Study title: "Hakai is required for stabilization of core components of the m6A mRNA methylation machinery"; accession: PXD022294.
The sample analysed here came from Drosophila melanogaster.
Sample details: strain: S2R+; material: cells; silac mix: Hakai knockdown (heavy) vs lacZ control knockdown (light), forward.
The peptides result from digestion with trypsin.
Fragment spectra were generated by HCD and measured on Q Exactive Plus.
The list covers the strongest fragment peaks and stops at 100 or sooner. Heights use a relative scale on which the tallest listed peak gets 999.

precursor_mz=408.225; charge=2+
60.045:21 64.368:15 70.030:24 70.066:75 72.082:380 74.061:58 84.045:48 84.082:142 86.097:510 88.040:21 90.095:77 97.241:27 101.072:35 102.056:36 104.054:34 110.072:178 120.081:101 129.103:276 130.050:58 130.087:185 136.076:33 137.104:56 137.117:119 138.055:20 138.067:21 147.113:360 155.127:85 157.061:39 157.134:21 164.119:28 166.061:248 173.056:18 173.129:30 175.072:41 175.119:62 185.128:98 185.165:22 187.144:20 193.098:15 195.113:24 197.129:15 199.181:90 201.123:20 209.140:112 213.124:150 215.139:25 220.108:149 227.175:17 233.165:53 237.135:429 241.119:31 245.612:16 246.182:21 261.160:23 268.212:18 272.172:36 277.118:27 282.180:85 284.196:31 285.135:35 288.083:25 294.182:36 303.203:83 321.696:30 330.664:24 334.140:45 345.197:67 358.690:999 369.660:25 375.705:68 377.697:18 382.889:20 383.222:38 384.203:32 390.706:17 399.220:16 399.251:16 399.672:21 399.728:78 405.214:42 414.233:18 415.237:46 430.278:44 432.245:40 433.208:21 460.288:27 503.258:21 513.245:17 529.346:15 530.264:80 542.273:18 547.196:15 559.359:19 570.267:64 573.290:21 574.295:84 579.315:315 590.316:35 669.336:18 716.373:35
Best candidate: VHFEGVK
Certainty: 0.99
Matched intensity: 53% | Backbone bonds with an ion: 6 of 6 | Source protein: Complex I assembly factor Egm, mitochondrial (Egm, Q5U117) | Location: 293-299 | Species: Drosophila melanogaster | Precursor neutral mass: 814.435 Da | Residues the ladder does not order: none
Matched peaks:
- 358.690: y6²⁺
- 237.135: b2
- 72.082: immonium V
- 147.113: y1
- 579.315: y5
- 129.103: y1-H2O
- 130.087: y1-NH3
- 110.072: immonium H
- 84.082: immonium K-NH3
- 209.140: a2
- 120.081: immonium F
- 303.203: y3
- 570.267: b5
- 84.045: immonium E-H2O
- 334.140: int FEG
- 432.245: y4
- 102.056: immonium E
- 716.373: y6
- 285.135: int HF
- 384.203: b3
- 277.118: int FE
- 246.182: y2
- 433.208: int FEGV
- 414.233: y4-H2O
- 669.336: b6
- 542.273: a5
- 513.245: b4
- 399.220: prec-H2O²⁺